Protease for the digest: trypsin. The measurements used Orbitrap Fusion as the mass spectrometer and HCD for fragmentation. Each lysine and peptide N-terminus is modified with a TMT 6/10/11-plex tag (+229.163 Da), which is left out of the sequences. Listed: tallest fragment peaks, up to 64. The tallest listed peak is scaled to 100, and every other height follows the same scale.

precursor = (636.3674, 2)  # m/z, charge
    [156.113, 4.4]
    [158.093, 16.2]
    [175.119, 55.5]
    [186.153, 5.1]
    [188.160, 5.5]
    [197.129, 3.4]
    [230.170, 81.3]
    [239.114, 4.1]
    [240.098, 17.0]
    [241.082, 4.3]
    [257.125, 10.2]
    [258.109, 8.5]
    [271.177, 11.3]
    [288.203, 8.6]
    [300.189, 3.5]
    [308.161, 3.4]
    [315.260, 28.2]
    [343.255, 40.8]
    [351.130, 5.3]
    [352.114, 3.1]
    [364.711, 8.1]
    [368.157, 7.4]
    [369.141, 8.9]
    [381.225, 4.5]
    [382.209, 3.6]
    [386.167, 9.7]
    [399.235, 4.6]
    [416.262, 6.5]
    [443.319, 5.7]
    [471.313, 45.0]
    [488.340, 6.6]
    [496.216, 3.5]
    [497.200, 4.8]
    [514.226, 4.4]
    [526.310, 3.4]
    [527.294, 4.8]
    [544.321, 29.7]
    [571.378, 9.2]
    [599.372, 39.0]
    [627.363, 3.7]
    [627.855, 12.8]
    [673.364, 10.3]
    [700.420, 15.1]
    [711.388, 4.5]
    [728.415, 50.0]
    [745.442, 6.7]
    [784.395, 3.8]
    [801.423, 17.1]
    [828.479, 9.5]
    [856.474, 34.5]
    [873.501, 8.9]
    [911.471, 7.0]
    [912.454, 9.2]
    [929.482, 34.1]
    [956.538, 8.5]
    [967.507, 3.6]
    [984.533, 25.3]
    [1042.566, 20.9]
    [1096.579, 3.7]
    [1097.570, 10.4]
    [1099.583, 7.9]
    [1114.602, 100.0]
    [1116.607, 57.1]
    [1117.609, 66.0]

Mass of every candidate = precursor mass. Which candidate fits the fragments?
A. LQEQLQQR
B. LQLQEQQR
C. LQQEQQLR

C
Matched b and y ions per candidate: 7 for A, 5 for B and 13 for C.

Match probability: 0.99
Marked peaks:
| m/z | ion |
|---|---|
| 175.119 | y1 |
| 288.203 | y2 |
| 416.262 | y3 |
| 544.321 | y4 |
| 673.364 | y5 |
| 801.423 | y6 |
| 929.482 | y7 |
| 343.255 | b1 |
| 471.313 | b2 |
| 599.372 | b3 |
| 728.415 | b4 |
| 856.474 | b5 |
| 984.533 | b6 |
| 158.093 | y1-NH3 |
| 271.177 | y2-NH3 |
| 399.235 | y3-NH3 |
| 526.310 | y4-H2O |
| 527.294 | y4-NH3 |
| 784.395 | y6-NH3 |
| 911.471 | y7-H2O |
| 912.454 | y7-NH3 |
| 711.388 | b4-NH3 |
| 967.507 | b6-NH3 |
| 315.260 | a1 |
| 443.319 | a2 |
| 571.378 | a3 |
| 700.420 | a4 |
| 828.479 | a5 |
| 956.538 | a6 |
| 627.363 | p-H2O 2+ |
| 627.855 | p-NH3 2+ |
| 240.098 | QE-H2O internal |
| 257.125 | QQ internal |
| 258.109 | QE internal |
| 368.157 | QQE-H2O internal |
| 386.167 | QQE internal |
| 514.226 | QQEQ internal |
| 230.170 | intact tag |